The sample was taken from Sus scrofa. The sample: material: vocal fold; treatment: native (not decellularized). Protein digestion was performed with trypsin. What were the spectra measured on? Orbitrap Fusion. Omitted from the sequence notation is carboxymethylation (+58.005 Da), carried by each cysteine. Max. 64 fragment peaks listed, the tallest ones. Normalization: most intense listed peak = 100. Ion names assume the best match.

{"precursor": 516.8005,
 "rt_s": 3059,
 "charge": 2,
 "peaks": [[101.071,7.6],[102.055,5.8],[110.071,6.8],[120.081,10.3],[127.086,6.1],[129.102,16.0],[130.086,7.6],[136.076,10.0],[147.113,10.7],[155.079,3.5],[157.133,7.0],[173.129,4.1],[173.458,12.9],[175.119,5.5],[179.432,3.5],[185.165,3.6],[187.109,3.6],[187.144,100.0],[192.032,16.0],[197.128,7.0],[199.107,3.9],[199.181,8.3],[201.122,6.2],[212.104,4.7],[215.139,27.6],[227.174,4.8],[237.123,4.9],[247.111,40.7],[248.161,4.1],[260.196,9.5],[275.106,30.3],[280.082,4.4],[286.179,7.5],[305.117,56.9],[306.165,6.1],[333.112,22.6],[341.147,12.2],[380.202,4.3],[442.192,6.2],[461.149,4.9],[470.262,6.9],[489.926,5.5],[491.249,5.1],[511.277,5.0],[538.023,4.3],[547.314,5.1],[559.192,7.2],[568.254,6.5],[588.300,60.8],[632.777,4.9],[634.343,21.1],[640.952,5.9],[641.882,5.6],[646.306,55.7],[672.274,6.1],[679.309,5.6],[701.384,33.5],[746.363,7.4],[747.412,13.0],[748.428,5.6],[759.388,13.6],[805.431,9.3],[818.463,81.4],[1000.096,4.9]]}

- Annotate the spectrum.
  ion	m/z
y1 +K	147.113
y2 +L	260.196
y5 +ATD	547.314
y6 +S	634.343
y7 +L	747.412
y8 +A	818.463
b2 +TI	215.139
b3 +A	286.179
y1-H2O	129.102
y1-NH3	130.086
b2-H2O	197.128
a2	187.144

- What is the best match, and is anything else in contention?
  TIALSATDLK
Probability correct: 0.99

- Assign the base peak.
  Assignment for m/z 187.144: a2, i.e. the first 2 residues (TI), charge 1+, minus CO.

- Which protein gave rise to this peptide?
  Myomesin-1 (MYOM1, A0A480KXA1), residues 1426 to 1435 (shared; other genes: 4).